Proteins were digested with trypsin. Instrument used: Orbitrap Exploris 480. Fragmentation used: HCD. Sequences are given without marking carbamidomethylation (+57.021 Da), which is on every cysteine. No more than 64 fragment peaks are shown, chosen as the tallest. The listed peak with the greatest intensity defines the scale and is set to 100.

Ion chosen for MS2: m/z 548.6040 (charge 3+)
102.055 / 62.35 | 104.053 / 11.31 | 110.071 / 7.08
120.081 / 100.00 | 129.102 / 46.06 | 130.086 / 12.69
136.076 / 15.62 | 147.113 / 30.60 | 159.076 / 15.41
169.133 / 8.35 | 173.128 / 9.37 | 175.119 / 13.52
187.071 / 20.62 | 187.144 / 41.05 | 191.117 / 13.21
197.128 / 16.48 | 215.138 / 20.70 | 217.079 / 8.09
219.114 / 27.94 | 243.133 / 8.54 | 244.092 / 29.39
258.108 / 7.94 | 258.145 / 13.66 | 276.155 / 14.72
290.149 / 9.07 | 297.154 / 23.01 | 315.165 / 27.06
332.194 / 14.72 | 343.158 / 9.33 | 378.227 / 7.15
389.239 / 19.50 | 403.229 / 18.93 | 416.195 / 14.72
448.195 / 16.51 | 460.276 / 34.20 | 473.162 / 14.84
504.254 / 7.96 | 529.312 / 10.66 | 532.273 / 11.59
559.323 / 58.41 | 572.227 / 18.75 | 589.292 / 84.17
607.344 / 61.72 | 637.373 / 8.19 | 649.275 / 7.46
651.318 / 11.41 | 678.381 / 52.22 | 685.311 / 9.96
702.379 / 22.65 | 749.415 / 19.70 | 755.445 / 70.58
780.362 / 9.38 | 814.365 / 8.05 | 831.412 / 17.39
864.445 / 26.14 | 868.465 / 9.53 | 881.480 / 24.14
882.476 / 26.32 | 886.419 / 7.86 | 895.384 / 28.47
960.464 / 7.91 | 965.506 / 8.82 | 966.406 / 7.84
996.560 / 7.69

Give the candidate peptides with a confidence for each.
M[Oxidation]VKEFEDAAFALEK [almost certain]

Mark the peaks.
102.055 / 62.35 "imm(E)" | 104.053 / 11.31 "imm(M)" | 110.071 / 7.08 "unassigned"
120.081 / 100.00 "imm(F)" | 129.102 / 46.06 "y1-H2O" | 130.086 / 12.69 "y1-NH3"
136.076 / 15.62 "unassigned" | 147.113 / 30.60 "y1" | 159.076 / 15.41 "unassigned"
169.133 / 8.35 "unassigned" | 173.128 / 9.37 "unassigned" | 175.119 / 13.52 "unassigned"
187.071 / 20.62 "unassigned" | 187.144 / 41.05 "unassigned" | 191.117 / 13.21 "unassigned"
197.128 / 16.48 "unassigned" | 215.138 / 20.70 "unassigned" | 217.079 / 8.09 "unassigned"
219.114 / 27.94 "a2" | 243.133 / 8.54 "unassigned" | 244.092 / 29.39 "unassigned"
258.108 / 7.94 "internal DAA" | 258.145 / 13.66 "y2-H2O" | 276.155 / 14.72 "y2"
290.149 / 9.07 "internal AAF" | 297.154 / 23.01 "unassigned" | 315.165 / 27.06 "unassigned"
332.194 / 14.72 "internal FAL" | 343.158 / 9.33 "unassigned" | 378.227 / 7.15 "unassigned"
389.239 / 19.50 "y3" | 403.229 / 18.93 "unassigned" | 416.195 / 14.72 "unassigned"
448.195 / 16.51 "b7++" | 460.276 / 34.20 "y4" | 473.162 / 14.84 "unassigned"
504.254 / 7.96 "unassigned" | 529.312 / 10.66 "unassigned" | 532.273 / 11.59 "unassigned"
559.323 / 58.41 "unassigned" | 572.227 / 18.75 "unassigned" | 589.292 / 84.17 "unassigned"
607.344 / 61.72 "y5" | 637.373 / 8.19 "unassigned" | 649.275 / 7.46 "unassigned"
651.318 / 11.41 "b5" | 678.381 / 52.22 "y6" | 685.311 / 9.96 "unassigned"
702.379 / 22.65 "unassigned" | 749.415 / 19.70 "y7" | 755.445 / 70.58 "unassigned"
780.362 / 9.38 "b6" | 814.365 / 8.05 "unassigned" | 831.412 / 17.39 "unassigned"
864.445 / 26.14 "y8" | 868.465 / 9.53 "unassigned" | 881.480 / 24.14 "unassigned"
882.476 / 26.32 "unassigned" | 886.419 / 7.86 "unassigned" | 895.384 / 28.47 "b7"
960.464 / 7.91 "unassigned" | 965.506 / 8.82 "unassigned" | 966.406 / 7.84 "unassigned"
996.560 / 7.69 "unassigned"
Probably mixed in: ADGVPVPPAFK, 2+, precursor 549.30. Ions: 187.071: b2 | 244.092: b3 | 343.158: b4 | 559.323: y5 | 755.445: y7